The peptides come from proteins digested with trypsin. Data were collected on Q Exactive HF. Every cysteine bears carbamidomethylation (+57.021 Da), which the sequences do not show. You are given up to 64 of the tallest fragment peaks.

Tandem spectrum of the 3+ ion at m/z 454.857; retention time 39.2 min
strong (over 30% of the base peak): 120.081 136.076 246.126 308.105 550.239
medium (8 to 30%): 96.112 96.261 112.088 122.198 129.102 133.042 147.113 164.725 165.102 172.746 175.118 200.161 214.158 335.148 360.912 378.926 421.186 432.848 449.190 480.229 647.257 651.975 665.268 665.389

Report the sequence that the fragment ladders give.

With a charge of 3+, the precursor at m/z 454.857 amounts to 1361.549 Da as a neutral molecule.

y series, C-terminal end first, starting from the mass of water plus a proton (19.018):
y1 175.118: +156.100 = R
y2 335.148: +160.030 = C(+57.02)
y3 449.190: +114.042 = N
y4 550.239: +101.049 = T
y5 665.268: +115.029 = D
Beyond the last y ion, up to the whole peptide (MH+): 697.29 = a gap of unknown composition

b series, read from the N-terminus, beginning at a proton (1.007):
b2 308.105: +307.098 = a gap (could be C(+57.02) + F, in either order)
b3 421.186: +113.081 = L/I

Joining the ladders at b 421.186 and y 665.268: 277.11 = a gap (could be N + Y, in either order)

Combined: (307.098 Da)L(277.11 Da)DTNCR. These steps give only the mass of each gap. I and L are not distinguished.

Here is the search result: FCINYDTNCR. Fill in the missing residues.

- FC[+57.0215]: calculated 307.099, observed 307.098
- NY: calculated 277.106, observed 277.11
The whole peptide comes to 1361.549 Da, against 1361.549 measured.

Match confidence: 0.99
Fragment matches: 112.088: imm. R-NH3, 120.081: imm. F, 133.042: imm. C(cam), 136.076: imm. Y, 175.118: y(1)+, 308.105: b(2)+, 335.148: y(2)+, 421.186: b(3)+, 449.190: y(3)+, 550.239: y(4)+, 647.257: y(5)-H2O+, 665.268: y(5)+